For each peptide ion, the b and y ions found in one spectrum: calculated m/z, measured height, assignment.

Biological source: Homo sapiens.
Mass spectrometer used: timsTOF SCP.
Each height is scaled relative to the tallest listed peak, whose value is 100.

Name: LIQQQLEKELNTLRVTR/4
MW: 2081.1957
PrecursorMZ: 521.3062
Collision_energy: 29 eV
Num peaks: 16
276.1666 16 y2+
486.8011 35 y8++
491.2900 39 b8++
531.3362 28 y4+
551.3224 39 y9++
611.3511 16 b5+
612.3533 38 b10++
615.3699 100 y10++
679.8912 48 y11++
736.4332 31 y12++
800.4625 42 y13++
853.4778 20 b7+
864.4918 11 y14++
928.5211 23 y15++
972.5949 18 y8+
1101.6375 18 y9+

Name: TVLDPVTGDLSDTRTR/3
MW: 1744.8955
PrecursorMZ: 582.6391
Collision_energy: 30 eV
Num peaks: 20
201.1234 31 b2+
267.1613 26 y4++
314.2074 20 b3+
424.7329 49 y7++
429.2344 35 b4+
482.2463 25 y8++
510.7571 20 y9++
533.3154 29 y4+
561.2809 56 y10++
610.8151 30 y11++
648.3423 13 y5+
659.3415 100 y12++
716.8550 49 y13++
735.3744 14 y6+
773.3970 23 y14++
822.9312 24 y15++
848.4584 18 y7+
898.4517 16 b9+
1020.5068 7 y9+
1121.5546 11 y10+

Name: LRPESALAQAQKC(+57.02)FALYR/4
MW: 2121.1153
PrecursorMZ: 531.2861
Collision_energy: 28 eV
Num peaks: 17
292.1635 48 b5++
338.1823 48 y2+
451.2664 56 y3+
496.2878 38 b4+
522.3035 100 y4+
543.2817 55 y8++
583.3198 63 b5+
642.8295 46 y10++
654.3569 54 b6+
669.3719 38 y5+
678.3481 38 y11++
734.8901 40 y12++
767.4410 48 b7+
770.4087 34 y13++
829.4025 31 y6+
957.4975 35 y7+
1156.5931 21 y9+